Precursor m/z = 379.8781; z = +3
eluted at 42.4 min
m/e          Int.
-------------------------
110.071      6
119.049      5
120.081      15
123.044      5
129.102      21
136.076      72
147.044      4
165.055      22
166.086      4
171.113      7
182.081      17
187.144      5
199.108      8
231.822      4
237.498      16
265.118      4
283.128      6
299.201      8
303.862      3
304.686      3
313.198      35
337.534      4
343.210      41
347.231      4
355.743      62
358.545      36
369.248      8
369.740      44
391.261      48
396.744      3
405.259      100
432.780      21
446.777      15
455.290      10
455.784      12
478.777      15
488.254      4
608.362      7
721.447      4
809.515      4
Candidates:
- RLRAQIAM[Oxidation]Y (very high)
PTMs: oxidation on M8
Calculated monoisotopic mass: 1136.6124 Da
Error: +0.0 ppm
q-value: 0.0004
Protein: Kinesin-like protein KIFC3 (KIFC3, Q9BVG8)
Position in protein: 309-317
Assigned peaks:
y1 182.081
b5^2 313.198
b6^2 369.740
b7 809.515
b7^2 405.259
b8^2 478.777
y2-64 265.118
b5-17 608.362
b5-17^2 304.686
b6-17 721.447
b7-17^2 396.744
p-64^3 358.545
Y immonium 136.076

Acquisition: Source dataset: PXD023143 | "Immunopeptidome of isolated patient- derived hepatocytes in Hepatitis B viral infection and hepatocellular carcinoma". Species sampled: Homo sapiens. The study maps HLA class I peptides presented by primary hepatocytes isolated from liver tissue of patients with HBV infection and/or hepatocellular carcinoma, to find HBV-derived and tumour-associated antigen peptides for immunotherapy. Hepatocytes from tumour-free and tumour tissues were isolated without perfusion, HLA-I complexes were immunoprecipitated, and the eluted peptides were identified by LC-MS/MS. Recorded for this sample: extract: HLA-I bound peptides (immunoprecipitation). No protease digestion was performed before the peptides were measured. Measured on Orbitrap Fusion Lumos (HCD).